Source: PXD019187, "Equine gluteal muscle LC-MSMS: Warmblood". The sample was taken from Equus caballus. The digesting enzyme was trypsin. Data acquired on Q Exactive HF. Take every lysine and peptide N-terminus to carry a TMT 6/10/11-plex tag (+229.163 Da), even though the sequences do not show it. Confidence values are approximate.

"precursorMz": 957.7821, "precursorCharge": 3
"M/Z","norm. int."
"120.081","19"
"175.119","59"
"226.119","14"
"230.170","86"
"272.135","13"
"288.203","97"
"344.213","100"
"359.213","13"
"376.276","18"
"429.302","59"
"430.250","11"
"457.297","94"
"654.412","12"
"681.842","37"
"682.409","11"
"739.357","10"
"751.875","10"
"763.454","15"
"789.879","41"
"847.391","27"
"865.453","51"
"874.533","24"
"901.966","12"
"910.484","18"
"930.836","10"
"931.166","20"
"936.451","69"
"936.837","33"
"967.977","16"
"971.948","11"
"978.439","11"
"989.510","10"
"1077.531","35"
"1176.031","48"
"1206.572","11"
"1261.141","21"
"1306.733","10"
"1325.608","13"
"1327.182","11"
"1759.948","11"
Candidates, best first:
  NIPQM[+15.9949]SFDDTDREPDQTFSLNR (99%)
Mods: oxidation on M5 | Formula: C118[13C]4H188N33[15N]O44S | Explained intensity: 64% | Cleavages seen: 12 of 21 | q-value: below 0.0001 | Residues whose order the peaks leave open: P3-Q4, M5-S6, F7-D8, P14-D15, Q16-N21
Identified fragments: immonium F = 120.08, y1 = 175.12, internal-PQ = 226.12, tag ion = 230.17, y2-NH3 = 272.14, b1 = 344.21, a2 = 429.30, b2 = 457.30, a4 = 654.41, y11^2 = 681.84, b4 = 682.41, y12^2 = 739.36, y13^2 = 789.88, y14^2 = 847.39, y7 = 865.45, precursor-CH4SO^3 = 936.45, y16^2 = 978.44, y9 = 1077.53, y10 = 1206.57